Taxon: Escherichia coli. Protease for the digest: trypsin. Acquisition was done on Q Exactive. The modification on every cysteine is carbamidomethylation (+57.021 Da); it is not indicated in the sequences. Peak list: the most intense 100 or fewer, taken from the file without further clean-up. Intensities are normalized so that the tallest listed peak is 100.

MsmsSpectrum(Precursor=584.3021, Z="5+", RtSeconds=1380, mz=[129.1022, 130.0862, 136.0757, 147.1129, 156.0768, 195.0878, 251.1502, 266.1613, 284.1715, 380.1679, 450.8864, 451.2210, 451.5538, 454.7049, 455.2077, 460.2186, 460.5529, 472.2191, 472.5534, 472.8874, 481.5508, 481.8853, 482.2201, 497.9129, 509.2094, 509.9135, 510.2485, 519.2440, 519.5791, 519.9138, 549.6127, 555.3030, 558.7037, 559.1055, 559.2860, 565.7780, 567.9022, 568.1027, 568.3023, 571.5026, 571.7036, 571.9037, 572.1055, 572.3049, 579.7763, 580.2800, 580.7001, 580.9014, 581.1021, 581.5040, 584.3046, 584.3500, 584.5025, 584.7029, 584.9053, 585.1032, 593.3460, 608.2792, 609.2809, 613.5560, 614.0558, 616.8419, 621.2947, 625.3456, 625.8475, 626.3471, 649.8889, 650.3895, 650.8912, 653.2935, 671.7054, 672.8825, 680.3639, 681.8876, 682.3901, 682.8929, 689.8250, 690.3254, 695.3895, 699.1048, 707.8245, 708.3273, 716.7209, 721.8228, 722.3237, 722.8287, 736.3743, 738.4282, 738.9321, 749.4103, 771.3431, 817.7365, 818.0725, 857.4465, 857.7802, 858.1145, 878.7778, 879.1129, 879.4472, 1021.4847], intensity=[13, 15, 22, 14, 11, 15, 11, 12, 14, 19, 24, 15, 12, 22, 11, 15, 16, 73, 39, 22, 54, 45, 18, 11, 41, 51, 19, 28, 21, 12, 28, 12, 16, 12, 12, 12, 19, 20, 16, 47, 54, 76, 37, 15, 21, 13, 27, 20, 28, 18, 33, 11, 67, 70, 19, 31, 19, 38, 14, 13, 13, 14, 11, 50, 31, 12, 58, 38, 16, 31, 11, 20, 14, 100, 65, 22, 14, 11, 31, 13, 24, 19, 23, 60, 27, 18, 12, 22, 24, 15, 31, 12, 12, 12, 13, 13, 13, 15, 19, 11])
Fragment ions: y1 +K = 147.1129, y2 +H = 284.1715, y12++ = 625.3456, y13++ +L = 681.8876, y14++ +L = 738.4282, b2 +HG = 195.0878, b4 +GQ = 380.1679, b5 +E = 509.2094, b6 +V = 608.2792, b7 +Y = 771.3431, b8++ +H = 454.7049, b9 +I = 1021.4847, b10++ +H = 579.7763, b11++ +M(ox) = 653.2935, b12++ +H = 721.8228, b12+++ = 481.5508, b13+++ +L = 519.2440, b24+++ = 878.7778, y1-H2O = 129.1022, y1-NH3 = 130.0862, y2-H2O = 266.1613, y12-CH4SO++ = 593.3460, y13-CH4SO++ = 649.8889, a6 = 580.2800, parent-CH4SO^5 = 571.5026, parent-H2O^5 = 580.7001, parent-NH3^5 = 580.9014, parent^5 = 584.3046, imm Y = 136.0757, b8++ 13C = 455.2077, b12+++ 13C = 481.8853, b12+++ 13C2 = 482.2201, b13+++ 13C = 519.5791, b13+++ 13C2 = 519.9138, parent-CH4SO^5 13C = 571.7036, parent-CH4SO^5 13C2 = 571.9037, parent-CH4SO^5 13C3 = 572.1055, parent-NH3^5 13C = 581.1021, parent^5 13C = 584.5025, parent^5 13C2 = 584.7029, parent^5 13C3 = 584.9053, b6 13C = 609.2809, y12++ 13C = 625.8475, y12++ 13C2 = 626.3471, y13-CH4SO++ 13C = 650.3895, y13-CH4SO++ 13C2 = 650.8912, y13++ 13C = 682.3901, y13++ 13C2 = 682.8929, b12++ 13C = 722.3237, b12++ 13C2 = 722.8287, y14++ 13C = 738.9321, b24+++ 13C = 879.1129, b24+++ 13C2 = 879.4472
Potential peptides:
1) HGGQEVYHIHM(ox)HLLGGRPLGPM(ox)LAHK	99%
Modified residues: oxidation on M11 and oxidation on M22 | Chemical formula: C129H201N41O33S2 | Calculated monoisotopic mass: 2916.4752 Da | Precursor error: -0.4 ppm | Share of listed intensity explained: 65% | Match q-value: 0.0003 | Protein: Purine nucleoside phosphoramidase (hinT, P0ACE8) | Position in protein: 92-117 | Protein's organism: Escherichia coli | Order not fixed by the main ion series: H1-G2, G3-Q4, G15-A24